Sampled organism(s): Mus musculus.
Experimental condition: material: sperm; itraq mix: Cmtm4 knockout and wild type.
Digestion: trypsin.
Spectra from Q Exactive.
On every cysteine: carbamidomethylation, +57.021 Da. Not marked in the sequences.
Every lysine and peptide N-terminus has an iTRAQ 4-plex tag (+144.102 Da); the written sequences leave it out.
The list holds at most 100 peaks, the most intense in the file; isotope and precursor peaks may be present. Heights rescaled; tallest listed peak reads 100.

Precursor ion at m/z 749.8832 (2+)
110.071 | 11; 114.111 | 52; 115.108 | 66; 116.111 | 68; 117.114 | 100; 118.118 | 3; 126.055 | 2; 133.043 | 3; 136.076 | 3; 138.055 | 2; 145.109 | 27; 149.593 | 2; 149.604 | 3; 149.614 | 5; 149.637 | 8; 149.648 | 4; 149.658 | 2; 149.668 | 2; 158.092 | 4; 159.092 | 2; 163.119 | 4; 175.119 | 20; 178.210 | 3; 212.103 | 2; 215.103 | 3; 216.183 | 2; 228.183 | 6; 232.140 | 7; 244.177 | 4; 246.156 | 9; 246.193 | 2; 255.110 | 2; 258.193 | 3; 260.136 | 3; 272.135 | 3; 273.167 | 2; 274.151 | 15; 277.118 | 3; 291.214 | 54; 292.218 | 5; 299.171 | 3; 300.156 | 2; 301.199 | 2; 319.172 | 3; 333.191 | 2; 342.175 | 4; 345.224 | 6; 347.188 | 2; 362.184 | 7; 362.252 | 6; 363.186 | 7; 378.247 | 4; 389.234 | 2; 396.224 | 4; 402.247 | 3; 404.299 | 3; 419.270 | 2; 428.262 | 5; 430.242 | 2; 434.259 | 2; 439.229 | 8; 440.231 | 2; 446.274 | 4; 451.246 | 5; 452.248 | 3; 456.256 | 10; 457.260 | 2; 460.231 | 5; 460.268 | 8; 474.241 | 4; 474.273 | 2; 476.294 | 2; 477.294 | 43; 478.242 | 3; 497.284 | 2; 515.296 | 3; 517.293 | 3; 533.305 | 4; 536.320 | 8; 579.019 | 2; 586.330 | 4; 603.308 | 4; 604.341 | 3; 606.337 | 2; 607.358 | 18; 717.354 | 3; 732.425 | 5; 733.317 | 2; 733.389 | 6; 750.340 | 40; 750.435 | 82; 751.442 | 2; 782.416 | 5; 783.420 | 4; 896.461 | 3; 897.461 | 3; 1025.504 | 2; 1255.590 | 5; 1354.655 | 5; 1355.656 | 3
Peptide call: VTEENPTQPPSR
Match probability: 99%
PTMs: only the fixed ones
Molecular formula: C60[13C]3H103N18[15N]O23
Calculated monoisotopic mass: 1497.7545 Da
Precursor error: -1.8 ppm
Bonds covered: 7 of 11
Neutral mass: 1497.752 Da
Order not shown by the fragments: P6-Q8, P9-S11
Peak annotations: [(114.111, "tag reporter"), (115.108, "tag reporter"), (116.111, "tag reporter"), (117.114, "tag reporter"), (118.118, "tag reporter 13C"), (145.109, "whole tag"), (158.092, "y1-NH3"), (175.119, "y1"), (216.183, "a1"), (244.177, "b1"), (342.175, "y3-NH3"), (345.224, "b2"), (439.229, "y4-NH3"), (440.231, "y4-NH3 13C"), (446.274, "a3"), (456.256, "y4"), (457.260, "y4 13C"), (474.273, "b3"), (603.308, "b4"), (717.354, "b5"), (782.416, "y7"), (783.420, "y7 13C"), (896.461, "y8"), (897.461, "y8 13C"), (1025.504, "y9"), (1255.590, "y11")]